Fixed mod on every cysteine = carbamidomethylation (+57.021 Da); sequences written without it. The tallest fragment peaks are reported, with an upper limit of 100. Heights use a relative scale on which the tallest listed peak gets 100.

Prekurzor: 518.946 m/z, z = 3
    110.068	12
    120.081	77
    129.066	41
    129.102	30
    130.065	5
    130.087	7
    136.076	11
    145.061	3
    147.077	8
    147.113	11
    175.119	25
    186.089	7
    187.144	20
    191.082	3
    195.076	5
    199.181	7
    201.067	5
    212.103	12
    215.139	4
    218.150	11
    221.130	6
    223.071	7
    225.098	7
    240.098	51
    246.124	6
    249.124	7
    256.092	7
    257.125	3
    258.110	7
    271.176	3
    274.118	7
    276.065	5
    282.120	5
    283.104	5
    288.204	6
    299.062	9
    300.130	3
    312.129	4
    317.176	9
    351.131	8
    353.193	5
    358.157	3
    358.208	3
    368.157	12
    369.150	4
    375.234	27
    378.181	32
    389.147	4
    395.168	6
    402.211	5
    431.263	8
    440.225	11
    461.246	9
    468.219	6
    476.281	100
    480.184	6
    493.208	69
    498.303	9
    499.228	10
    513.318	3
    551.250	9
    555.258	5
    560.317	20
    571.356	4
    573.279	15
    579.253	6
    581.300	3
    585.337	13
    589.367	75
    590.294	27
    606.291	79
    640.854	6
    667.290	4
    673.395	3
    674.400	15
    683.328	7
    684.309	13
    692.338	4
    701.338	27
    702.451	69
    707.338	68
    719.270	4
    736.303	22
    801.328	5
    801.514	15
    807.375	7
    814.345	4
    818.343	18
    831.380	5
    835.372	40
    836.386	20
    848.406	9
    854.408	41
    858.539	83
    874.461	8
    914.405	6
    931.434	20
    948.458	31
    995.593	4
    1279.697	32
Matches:
- EQQSSHGVLLTSLR (confidence 99%)
Molecular formula: C65H111N21O23; Monoisotopic mass: 1553.8162 Da; Explained intensity: 39%; Cleavages seen: 11 of 13; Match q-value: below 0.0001; Protein: Protein phosphatase PP2A regulatory subunit A (SMACR_01919, A0A8S8ZHQ9); Position in protein: 239-252; Protein's organism: Sordaria macrospora; Neutral mass: 1553.816 Da
Fragment matches: 175.119 y1, 240.098 b2-H2O, 258.110 b2, 271.176 y2-NH3, 282.120 int(SHG), 288.204 y2, 312.129 int(SSH), 358.208 y3-NH3, 368.157 b3-H2O, 369.150 b7-NH3²⁺, 375.234 y3, 476.281 y4, 498.303 y9²⁺, 571.356 y5-H2O, 585.337 y11²⁺, 589.367 y5, 640.854 y12-NH3²⁺, 702.451 y6, 736.303 b7-H2O, 801.514 y7, 835.372 b8-H2O, 858.539 y8, 948.458 b9-H2O, 995.593 y9, 1279.697 y12-H2O
Looks chimeric with: KSWNGQFTIDCAK (3+, m/z 518.92): 147.113 y1, 218.150 y2, 378.181 y3, 402.211 b3, 493.208 y4, 573.279 b5, 606.291 y5, 701.338 b6, 707.338 y6, 848.406 b7, 854.408 y7

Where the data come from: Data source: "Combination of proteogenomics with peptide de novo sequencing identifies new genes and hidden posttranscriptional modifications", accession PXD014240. Biological source: Sordaria macrospora. Experimental condition: strain: R19027 (wild type); genotype: wild type; genome: PRJNA391581; material: mycelium; time: 7 days; medium: BMM liquid medium; method: trypsin digestion, pH 8. The proteins were cleaved with trypsin.